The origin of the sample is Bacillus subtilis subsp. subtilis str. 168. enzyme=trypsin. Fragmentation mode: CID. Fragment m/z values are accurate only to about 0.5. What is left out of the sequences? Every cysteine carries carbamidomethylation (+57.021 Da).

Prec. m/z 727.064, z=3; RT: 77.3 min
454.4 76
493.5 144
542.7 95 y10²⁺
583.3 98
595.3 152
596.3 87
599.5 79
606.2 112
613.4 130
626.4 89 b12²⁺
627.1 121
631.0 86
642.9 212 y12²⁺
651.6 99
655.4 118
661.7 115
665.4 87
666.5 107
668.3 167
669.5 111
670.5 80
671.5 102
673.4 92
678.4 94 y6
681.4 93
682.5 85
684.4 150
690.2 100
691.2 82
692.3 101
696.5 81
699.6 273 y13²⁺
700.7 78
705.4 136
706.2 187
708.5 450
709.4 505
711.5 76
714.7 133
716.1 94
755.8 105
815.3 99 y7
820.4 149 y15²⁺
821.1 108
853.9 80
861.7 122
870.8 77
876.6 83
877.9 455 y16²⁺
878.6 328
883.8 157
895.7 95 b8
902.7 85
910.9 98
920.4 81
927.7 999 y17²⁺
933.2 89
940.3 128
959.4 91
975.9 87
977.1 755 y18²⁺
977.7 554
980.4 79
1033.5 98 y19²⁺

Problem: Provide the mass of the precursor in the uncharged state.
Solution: Taking the proton mass 1.00728 off the m/z and then multiplying by 3 gives 2178.170 Da.

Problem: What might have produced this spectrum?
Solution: LLVVDELLEAVGLHPDFGSR
Match confidence: 99%

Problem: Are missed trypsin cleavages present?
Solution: Missed sites: 0.